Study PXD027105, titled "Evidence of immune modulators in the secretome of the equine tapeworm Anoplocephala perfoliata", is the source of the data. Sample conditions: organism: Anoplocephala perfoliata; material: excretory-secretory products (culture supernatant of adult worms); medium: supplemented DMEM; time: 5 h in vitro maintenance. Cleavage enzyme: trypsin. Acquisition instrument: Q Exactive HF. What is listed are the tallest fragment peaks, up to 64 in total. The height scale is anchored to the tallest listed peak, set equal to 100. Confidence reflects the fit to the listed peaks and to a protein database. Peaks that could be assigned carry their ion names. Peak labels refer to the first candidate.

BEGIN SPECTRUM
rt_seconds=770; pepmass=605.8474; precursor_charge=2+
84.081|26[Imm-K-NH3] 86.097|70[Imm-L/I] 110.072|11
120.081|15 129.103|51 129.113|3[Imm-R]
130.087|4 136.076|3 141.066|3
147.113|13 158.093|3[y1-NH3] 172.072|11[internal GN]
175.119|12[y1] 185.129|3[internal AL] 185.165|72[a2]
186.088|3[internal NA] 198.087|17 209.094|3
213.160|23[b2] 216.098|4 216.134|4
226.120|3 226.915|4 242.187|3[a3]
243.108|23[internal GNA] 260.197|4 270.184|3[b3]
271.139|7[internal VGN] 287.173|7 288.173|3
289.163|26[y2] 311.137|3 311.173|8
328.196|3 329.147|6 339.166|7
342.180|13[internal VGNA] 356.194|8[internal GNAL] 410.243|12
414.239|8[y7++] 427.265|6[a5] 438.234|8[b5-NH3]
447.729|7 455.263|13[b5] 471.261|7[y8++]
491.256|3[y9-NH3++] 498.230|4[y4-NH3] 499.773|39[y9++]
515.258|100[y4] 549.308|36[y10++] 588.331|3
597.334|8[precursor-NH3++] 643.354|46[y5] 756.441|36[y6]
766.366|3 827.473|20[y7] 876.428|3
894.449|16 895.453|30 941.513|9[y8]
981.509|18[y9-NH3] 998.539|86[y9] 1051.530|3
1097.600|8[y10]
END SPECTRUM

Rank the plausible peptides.
IVGNALKPENR [99%]

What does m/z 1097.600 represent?
m/z 1097.600 is identified as y10, representing the last 10 residues (VGNALKPENR), charge 1+.